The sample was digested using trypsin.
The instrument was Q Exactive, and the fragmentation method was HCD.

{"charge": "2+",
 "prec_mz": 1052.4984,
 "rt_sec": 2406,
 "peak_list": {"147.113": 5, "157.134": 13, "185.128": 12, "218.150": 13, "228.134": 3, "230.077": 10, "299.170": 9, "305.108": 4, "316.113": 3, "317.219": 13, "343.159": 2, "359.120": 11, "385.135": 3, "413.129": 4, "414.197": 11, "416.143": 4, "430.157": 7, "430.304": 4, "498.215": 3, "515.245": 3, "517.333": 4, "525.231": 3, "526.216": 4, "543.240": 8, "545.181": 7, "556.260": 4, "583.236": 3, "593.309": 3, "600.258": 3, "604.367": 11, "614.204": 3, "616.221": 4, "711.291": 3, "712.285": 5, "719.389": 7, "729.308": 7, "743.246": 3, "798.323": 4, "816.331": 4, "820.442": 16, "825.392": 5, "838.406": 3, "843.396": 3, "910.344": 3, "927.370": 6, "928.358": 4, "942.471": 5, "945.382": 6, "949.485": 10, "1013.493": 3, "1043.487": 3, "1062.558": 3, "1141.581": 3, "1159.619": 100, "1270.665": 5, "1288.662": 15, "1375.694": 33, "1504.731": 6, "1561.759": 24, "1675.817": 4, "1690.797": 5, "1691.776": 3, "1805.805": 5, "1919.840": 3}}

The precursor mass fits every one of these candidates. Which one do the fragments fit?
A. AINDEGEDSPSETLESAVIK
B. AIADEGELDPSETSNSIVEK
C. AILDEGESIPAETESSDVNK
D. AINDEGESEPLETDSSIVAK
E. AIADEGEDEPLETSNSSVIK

AINDEGESEPLETDSSIVAK (D). b and y ions matched in the spectrum: 15 for A, 3 for B, 4 for C, 25 for D and 3 for E.

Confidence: very high
Ion assignments:
| m/z | ion |
|---|---|
| 147.113 | y1 |
| 218.150 | y2 |
| 317.219 | y3 |
| 430.304 | y4 |
| 517.333 | y5 |
| 604.367 | y6 |
| 719.389 | y7 |
| 820.442 | y8 |
| 949.485 | y9 |
| 1062.558 | y10 |
| 1159.619 | y11 |
| 1288.662 | y12 |
| 1375.694 | y13 |
| 1504.731 | y14 |
| 1561.759 | y15 |
| 1690.797 | y16 |
| 1805.805 | y17 |
| 185.128 | b2 |
| 299.170 | b3 |
| 414.197 | b4 |
| 543.240 | b5 |
| 600.258 | b6 |
| 729.308 | b7 |
| 816.331 | b8 |
| 945.382 | b9 |
| 1270.665 | y12-18 |
| 525.231 | b5-18 |
| 526.216 | b5-17 |
| 583.236 | b6-17 |
| 711.291 | b7-18 |
| 712.285 | b7-17 |
| 798.323 | b8-18 |
| 927.370 | b9-18 |
| 928.358 | b9-17 |
| 157.134 | a2 |
| 515.245 | a5 |
| 1043.487 | prec-18(2+) |
| 228.134 | int IN |
| 230.077 | int ND |
| 316.113 | int EGE |
| 343.159 | int IND |
| 359.120 | int NDE |
| 416.143 | int NDEG |
| 556.260 | int PLETD |